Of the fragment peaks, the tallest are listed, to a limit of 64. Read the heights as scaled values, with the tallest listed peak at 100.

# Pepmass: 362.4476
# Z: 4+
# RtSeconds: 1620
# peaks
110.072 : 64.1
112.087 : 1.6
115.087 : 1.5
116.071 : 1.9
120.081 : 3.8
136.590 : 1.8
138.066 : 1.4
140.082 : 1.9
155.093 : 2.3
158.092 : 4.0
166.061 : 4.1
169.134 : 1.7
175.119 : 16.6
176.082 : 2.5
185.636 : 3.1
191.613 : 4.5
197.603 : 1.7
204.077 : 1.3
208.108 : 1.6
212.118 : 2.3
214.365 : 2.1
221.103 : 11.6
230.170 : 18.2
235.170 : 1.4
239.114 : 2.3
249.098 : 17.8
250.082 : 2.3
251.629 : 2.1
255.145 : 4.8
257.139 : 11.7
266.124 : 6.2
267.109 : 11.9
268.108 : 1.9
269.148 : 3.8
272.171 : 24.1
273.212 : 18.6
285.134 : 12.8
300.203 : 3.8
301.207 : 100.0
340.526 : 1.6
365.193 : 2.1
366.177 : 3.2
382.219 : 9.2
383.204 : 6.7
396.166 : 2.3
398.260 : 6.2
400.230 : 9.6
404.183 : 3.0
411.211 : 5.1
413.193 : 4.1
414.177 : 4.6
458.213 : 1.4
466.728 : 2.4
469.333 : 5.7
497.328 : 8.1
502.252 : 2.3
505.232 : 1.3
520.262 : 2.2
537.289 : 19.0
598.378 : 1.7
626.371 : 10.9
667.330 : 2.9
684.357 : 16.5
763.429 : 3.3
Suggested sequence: (tmt)-APVEHFHQPR
Match probability: 99%
Molecular formula: C63[13C]4H100N19[15N]O16
Monoisotopic mass: 1445.7731 Da
Matched intensity: 87%
Bond coverage: 9 of 9
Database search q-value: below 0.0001
Taxon: Equus caballus
What each peak is: 301.21 = b1, 110.07 = immonium H, 272.17 = y2, 537.29 = y4, 273.21 = a1, 230.17 = whole tag, 249.10 = internal-EH-H2O, 175.12 = y1, 684.36 = y5, 285.13 = internal-HF, 267.11 = internal-EH, 257.14 = internal-HF-CO, 626.37 = b4, 400.23 = y3, 382.22 = b5²⁺, 497.33 = b3, 383.20 = y3-NH3, 266.12 = internal-HQ, 398.26 = b2, 469.33 = a3, 411.21 = y6²⁺, 255.15 = y2-NH3, 414.18 = internal-EHF, 413.19 = internal-FHQ, 158.09 = y1-NH3, 120.08 = immonium F, 269.15 = y4²⁺, 763.43 = b5, 366.18 = internal-VEH, 667.33 = y5-NH3, 466.73 = y7-H2O²⁺, 396.17 = internal-EHF-H2O, 239.11 = internal-EH-CO, 520.26 = y4-NH3, 136.59 = y2²⁺, 598.38 = a4, 112.09 = immonium R-NH3

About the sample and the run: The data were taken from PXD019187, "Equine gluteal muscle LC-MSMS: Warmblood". Organism of origin: Equus caballus. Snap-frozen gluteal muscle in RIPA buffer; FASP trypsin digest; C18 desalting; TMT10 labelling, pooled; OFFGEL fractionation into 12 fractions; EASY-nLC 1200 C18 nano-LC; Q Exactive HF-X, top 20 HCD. Conditions of this sample: strain: Warmblood; material: gluteus medius muscle; mixed groups: myofibrillar myopathy and control horses in one TMT10 set; extract: RIPA buffer protein extract, tryptic peptides. The digesting enzyme was trypsin.